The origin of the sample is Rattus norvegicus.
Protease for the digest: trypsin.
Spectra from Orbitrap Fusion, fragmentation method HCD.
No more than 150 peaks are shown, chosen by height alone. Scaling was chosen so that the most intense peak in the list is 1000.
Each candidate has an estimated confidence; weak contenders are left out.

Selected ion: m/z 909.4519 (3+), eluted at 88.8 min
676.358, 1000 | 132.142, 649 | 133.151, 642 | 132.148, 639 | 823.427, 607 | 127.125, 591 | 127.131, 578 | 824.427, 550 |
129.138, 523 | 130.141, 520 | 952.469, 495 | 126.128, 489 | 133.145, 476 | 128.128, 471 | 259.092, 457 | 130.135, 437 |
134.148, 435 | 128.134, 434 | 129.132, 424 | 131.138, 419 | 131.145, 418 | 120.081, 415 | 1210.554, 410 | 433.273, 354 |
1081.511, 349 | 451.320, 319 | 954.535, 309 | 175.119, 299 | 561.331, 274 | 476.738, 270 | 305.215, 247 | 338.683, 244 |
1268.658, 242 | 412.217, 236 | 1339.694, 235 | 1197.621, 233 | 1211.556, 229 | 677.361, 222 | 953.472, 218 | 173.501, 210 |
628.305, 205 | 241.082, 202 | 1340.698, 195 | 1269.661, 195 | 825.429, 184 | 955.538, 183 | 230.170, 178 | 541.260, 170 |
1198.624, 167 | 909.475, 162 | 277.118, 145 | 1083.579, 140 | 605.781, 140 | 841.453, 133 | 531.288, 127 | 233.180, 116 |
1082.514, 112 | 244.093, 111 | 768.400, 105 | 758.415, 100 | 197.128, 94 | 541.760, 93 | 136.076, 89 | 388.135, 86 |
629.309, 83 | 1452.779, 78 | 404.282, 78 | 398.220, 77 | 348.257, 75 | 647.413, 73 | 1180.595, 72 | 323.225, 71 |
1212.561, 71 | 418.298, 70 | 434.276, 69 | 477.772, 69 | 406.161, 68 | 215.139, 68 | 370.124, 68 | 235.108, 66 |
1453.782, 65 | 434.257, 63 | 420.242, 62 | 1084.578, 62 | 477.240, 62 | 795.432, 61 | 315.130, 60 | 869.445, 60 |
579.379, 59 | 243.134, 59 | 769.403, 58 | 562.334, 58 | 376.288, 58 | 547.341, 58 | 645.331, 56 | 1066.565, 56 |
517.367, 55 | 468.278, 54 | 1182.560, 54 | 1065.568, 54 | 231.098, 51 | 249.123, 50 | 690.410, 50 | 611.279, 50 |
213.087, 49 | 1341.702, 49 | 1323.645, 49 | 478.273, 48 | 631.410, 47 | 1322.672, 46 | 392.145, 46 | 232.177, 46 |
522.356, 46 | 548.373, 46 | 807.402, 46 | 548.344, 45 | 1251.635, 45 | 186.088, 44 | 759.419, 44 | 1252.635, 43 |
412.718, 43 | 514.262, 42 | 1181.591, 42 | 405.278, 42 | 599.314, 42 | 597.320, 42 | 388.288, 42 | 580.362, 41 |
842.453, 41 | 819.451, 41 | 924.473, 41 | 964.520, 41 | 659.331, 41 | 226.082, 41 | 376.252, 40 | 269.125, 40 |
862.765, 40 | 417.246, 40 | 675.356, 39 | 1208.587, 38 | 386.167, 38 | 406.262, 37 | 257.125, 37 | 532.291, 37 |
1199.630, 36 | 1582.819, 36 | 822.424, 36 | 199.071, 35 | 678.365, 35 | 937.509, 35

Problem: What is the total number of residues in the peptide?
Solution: The peptide has 20 residues.

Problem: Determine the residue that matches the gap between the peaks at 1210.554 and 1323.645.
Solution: The separation is 113.091, consistent with leucine or isoleucine (L/I) at residue mass 113.084.

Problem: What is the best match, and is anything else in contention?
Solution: {"[TMTpro]-QQDFEEELAANEIM[Oxidation]LNNLER": "probable, 90%"}

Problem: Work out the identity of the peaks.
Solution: 120.081 [immonium F], 126.128 [reporter ion], 127.125 [reporter ion], 127.131 [reporter ion], 128.128 [reporter ion], 128.134 [reporter ion], 129.132 [reporter ion], 129.138 [reporter ion], 130.135 [reporter ion], 130.141 [reporter ion], 131.138 [reporter ion], 131.145 [reporter ion], 132.142 [reporter ion], 132.148 [reporter ion], 133.145 [reporter ion], 133.151 [reporter ion], 134.148 [reporter ion], 175.119 [y1], 257.125 [int AAN], 305.215 [tag ion], 315.130 [int ANE], 370.124 [int EEE-H2O], 386.167 [int AANE], 388.135 [int EEE], 392.145 [int DFE], 405.278 [a1], 406.161 [int FEE], 417.246 [y3], 433.273 [b1], 434.276 [b1 isotope], 514.262 [y4-NH3], 531.288 [y4], 532.291 [y4 isotope], 561.331 [b2], 562.334 [b2 isotope], 628.305 [y5-NH3], 629.309 [y5-NH3 isotope], 645.331 [y5], 659.331 [b3-NH3], 676.358 [b3], 677.361 [b3 isotope], 678.365 [b3 2nd isotope], 758.415 [y6], 759.419 [y6 isotope], 795.432 [a4], 823.427 [b4], 824.427 [b4 isotope], 825.429 [b4 2nd isotope], 841.453 [y7-CH4SO], 842.453 [y7-CH4SO isotope], 924.473 [a5], 952.469 [b5], 953.472 [b5 isotope], 954.535 [y8-CH4SO], 955.538 [y8-CH4SO isotope], 1081.511 [b6], 1082.514 [b6 isotope], 1083.579 [y9-CH4SO], 1084.578 [y9-CH4SO isotope], 1182.560 [a7], 1197.621 [y10-CH4SO], 1198.624 [y10-CH4SO isotope], 1199.630 [y10-CH4SO 2nd isotope], 1210.554 [b7], 1211.556 [b7 isotope], 1212.561 [b7 2nd isotope], 1268.658 [y11-CH4SO], 1269.661 [y11-CH4SO isotope], 1323.645 [b8], 1339.694 [y12-CH4SO], 1340.698 [y12-CH4SO isotope], 1341.702 [y12-CH4SO 2nd isotope], 1452.779 [y13-CH4SO], 1453.782 [y13-CH4SO isotope]

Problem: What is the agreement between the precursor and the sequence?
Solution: Using the theoretical m/z of 909.4469, one obtains an error of +5.5 ppm.

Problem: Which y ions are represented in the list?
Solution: y1, y3, y4, y5 and y6.

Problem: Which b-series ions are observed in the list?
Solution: b1, b2, b3, b4, b5, b6, b7 and b8.